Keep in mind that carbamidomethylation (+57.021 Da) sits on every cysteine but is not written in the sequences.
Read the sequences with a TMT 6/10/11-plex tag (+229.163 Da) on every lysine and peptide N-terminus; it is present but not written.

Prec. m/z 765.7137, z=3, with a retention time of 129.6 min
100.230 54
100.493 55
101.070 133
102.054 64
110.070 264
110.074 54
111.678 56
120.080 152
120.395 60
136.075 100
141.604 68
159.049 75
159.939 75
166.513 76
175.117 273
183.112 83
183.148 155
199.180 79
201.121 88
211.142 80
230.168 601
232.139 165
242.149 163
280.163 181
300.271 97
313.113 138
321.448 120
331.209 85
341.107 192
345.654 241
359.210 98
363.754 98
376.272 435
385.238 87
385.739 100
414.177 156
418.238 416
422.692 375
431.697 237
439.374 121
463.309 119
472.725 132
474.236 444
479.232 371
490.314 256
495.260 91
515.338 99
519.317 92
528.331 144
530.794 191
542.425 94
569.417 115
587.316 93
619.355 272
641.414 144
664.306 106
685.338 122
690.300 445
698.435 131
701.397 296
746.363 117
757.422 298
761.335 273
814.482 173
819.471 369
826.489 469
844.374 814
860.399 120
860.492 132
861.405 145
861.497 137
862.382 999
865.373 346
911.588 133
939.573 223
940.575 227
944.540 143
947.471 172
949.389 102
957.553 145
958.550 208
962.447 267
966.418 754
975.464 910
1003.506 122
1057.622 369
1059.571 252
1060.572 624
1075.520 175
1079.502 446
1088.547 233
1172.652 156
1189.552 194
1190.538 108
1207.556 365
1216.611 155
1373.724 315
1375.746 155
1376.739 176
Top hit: ACNDATLIQITSNMDSVGR 0.99
Modifications: only the fixed ones
Elemental formula: C90[13C]4H160N27[15N]O34S2
Calculated monoisotopic mass: 2294.1198 Da
Mass error: -0.2 ppm
Explained intensity: 37%
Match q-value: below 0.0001
Measured neutral mass: 2294.119 Da
Residues whose order the peaks leave open: A1-D4, S12-N13, M14-D15, S16-V17
Peak identities: 101.07 [immonium Q] | 175.12 [y1] | 230.17 [intact tag] | 232.14 [y2] | 418.24 [y4] | 664.31 [y6] | 690.30 [b4] | 761.34 [b5] | 844.37 [b6-H2O] | 862.38 [b6] | 865.37 [y8] | 947.47 [a7] | 949.39 [y9-NH3] | 966.42 [y9] | 975.46 [b7] | 1079.50 [y10] | 1088.55 [b8] | 1189.55 [y11-H2O] | 1190.54 [y11-NH3] | 1207.56 [y11] | 1216.61 [b9]

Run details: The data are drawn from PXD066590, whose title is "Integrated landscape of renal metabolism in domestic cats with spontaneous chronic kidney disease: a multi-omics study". The sample material stems from Felis catus. Recorded for this sample: material: kidney cortex. Enzymatic digestion was performed using trypsin. Mass spectrometer used: Orbitrap Fusion Lumos.